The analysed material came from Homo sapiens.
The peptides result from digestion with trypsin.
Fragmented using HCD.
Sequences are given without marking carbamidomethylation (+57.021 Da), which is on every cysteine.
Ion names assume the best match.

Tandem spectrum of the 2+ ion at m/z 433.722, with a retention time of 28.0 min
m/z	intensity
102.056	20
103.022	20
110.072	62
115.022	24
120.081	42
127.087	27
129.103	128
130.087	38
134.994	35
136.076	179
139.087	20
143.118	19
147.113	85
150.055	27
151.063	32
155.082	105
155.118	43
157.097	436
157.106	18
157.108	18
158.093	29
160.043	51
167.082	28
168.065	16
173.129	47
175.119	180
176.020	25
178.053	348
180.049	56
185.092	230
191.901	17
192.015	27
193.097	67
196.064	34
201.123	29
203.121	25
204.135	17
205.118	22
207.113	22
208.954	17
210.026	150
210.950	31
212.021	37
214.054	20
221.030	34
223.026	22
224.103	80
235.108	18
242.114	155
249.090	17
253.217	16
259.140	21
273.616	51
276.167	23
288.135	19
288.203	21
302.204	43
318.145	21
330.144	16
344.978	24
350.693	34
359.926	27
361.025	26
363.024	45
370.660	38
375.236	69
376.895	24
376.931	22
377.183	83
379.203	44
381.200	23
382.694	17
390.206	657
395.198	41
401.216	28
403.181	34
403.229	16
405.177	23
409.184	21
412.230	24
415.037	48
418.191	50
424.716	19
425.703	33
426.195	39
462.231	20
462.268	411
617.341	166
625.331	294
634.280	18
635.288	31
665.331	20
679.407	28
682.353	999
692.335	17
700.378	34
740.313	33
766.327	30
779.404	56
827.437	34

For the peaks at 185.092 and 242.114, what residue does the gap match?
The residue matching the gap of 57.022 is glycine (G), residue mass 57.021.

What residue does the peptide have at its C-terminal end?
Arginine, written R.

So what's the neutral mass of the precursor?
From (m/z − 1.00728) × 2 we get 865.429 Da.

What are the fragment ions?
175.119 -> y1 +R | 276.167 -> y2 +T | 375.236 -> y3 +V | 462.268 -> y4 +S | 625.331 -> y5 +Y | 682.353 -> y6 +G | 779.404 -> y7 +P | 390.206 -> y7^2 | 185.092 -> b2 +SP | 242.114 -> b3 +G | 405.177 -> b4 +Y | 157.108 -> y1-H2O | 158.093 -> y1-NH3 | 259.140 -> y2-NH3 | 665.331 -> y6-NH3 | 381.200 -> y7-H2O^2 | 167.082 -> b2-H2O | 224.103 -> b3-H2O | 157.097 -> a2 | 377.183 -> a4 | 424.716 -> p-H2O^2 | 127.087 -> internal PG-CO | 155.082 -> internal PG | 173.129 -> internal VT-CO | 201.123 -> internal VT | 318.145 -> internal PGY | 136.076 -> Y immonium

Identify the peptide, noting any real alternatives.
- SPGYSVTR 99%

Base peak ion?
Ion y6 is the peak at m/z 682.353: the last 6 residues (GYSVTR), charge 1+.

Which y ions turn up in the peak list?
y1, y2, y3, y4, y5, y6 and y7.

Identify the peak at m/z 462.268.
The ion y4 gives the peak at m/z 462.268; it corresponds to the last 4 residues (SVTR), charge 1+.

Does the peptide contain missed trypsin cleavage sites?
None were missed.